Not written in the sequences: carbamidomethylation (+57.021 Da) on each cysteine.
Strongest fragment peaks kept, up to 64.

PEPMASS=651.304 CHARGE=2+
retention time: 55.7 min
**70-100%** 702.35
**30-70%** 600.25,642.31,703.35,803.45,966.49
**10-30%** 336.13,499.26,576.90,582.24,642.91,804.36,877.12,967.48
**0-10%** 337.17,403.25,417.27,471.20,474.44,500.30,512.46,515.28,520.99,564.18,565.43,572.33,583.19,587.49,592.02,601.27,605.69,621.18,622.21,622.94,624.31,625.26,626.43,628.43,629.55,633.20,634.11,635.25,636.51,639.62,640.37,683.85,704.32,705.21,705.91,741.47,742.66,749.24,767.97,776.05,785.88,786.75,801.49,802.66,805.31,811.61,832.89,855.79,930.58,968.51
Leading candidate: DGYYTPGMELR
Reliability: 0.99
PTMs: none | Calculated mass: 1300.5758 Da | Explained intensity: 61% | Backbone bonds with an ion: 4 of 10 | Measured neutral mass: 1300.593 Da | Order not fixed by the main ion series: D1-Y3, P6-M8, E9-R11
Annotation: b3+ 336.13, y3+ 417.27, a4+ 471.20, b4+ 499.26, b4+ 13C 500.30, b5-H2O+ 582.24, b5-H2O+ 13C 583.19, b5+ 600.25, b5+ 13C 601.27, precursor-H2O++ 642.31, y6+ 702.35, y6+ 13C 703.35, y7+ 803.45, y7+ 13C 804.36, y8+ 966.49, y8+ 13C 967.48

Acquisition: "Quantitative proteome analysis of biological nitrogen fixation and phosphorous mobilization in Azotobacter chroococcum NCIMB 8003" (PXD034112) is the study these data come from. Recorded for this sample: organism: Azotobacter chroococcum; strain: NCIMB 8003; material: cells. Proteins were digested with trypsin. Note that the data were acquired on Orbitrap Fusion with CID fragmentation. Fragments were measured at unit resolution, so match them within 0.5 m/z.